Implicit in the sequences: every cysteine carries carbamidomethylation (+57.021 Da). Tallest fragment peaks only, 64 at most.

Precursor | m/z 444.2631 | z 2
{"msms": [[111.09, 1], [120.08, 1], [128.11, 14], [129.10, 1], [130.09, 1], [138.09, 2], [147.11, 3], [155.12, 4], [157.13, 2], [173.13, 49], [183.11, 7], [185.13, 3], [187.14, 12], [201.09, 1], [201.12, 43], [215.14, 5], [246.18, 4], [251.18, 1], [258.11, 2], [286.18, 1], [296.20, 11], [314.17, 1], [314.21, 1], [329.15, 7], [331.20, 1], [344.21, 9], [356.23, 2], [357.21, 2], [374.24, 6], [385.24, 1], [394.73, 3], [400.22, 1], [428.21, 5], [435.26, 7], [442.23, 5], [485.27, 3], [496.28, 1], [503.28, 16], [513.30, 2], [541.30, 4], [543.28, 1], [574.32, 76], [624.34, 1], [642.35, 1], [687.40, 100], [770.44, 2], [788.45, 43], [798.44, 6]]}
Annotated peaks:
147.11	y1+
246.18	y2+
374.24	y3+
503.28	y4+
574.32	y5+
687.40	y6+
344.21	y6++
788.45	y7+
394.73	y7++
201.12	b2+
314.21	b3+
385.24	b4+
642.35	b6+
129.10	y1-H2O+
130.09	y1-NH3+
356.23	y3-H2O+
357.21	y3-NH3+
485.27	y4-H2O+
770.44	y7-H2O+
183.11	b2-H2O+
296.20	b3-H2O+
496.28	b5-H2O+
624.34	b6-H2O+
173.13	a2+
435.26	precursor-H2O++
157.13	IA-CO internal
185.13	IA internal
187.14	TI-CO internal
201.09	AE internal
215.14	TI internal
258.11	EQ internal
286.18	TIA internal
314.17	IAE internal
329.15	AEQ internal
428.21	AEQV internal
442.23	IAEQ internal
Rank 1: VTIAEQVK
Certainty: 99%
Runners-up: n/a
Modifications: none | Error: -0.8 ppm | Matched intensity: 92% | Residues the ladder does not order: none

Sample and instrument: Fragmentation technique: HCD. Material: synthetic peptides.